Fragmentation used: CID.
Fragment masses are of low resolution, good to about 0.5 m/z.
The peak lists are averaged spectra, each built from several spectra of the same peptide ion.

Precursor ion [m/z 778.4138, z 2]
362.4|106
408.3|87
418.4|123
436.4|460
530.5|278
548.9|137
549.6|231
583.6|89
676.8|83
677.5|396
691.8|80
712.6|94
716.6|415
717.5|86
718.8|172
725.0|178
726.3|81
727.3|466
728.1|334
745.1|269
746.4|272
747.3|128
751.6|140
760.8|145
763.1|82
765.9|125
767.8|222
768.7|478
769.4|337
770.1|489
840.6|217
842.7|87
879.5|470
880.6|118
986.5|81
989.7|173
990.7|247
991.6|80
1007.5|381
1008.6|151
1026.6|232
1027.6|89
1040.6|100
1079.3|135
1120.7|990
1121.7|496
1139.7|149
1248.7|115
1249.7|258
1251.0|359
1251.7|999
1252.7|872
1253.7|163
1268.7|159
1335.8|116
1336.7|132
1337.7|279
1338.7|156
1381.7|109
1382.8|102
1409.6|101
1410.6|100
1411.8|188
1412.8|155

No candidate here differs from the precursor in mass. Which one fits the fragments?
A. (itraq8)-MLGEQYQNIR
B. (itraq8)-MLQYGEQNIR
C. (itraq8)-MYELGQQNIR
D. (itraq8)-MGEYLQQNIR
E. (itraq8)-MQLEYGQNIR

B fits best. The b and y ions that match come to 8 for A, 12 for B, 7 for C, 6 for D and 8 for E.

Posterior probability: 99%
Ion assignments: {"b8-NH3": 1251.7, "y9": 1120.7, "b8-NH3+i": 1252.7, "y9+i": 1121.7, "y7": 879.5, "b1": 436.4, "y6": 716.6, "b3": 677.5, "y8": 1007.5, "precursor-H2O²⁺": 769.4, "y4": 530.5, "b6": 1026.6, "b2": 549.6, "b4": 840.6, "b8": 1268.7, "y8+i": 1008.6, "b9": 1381.7, "b9+i": 1382.8, "b6+i": 1027.6, "y6+i": 717.5}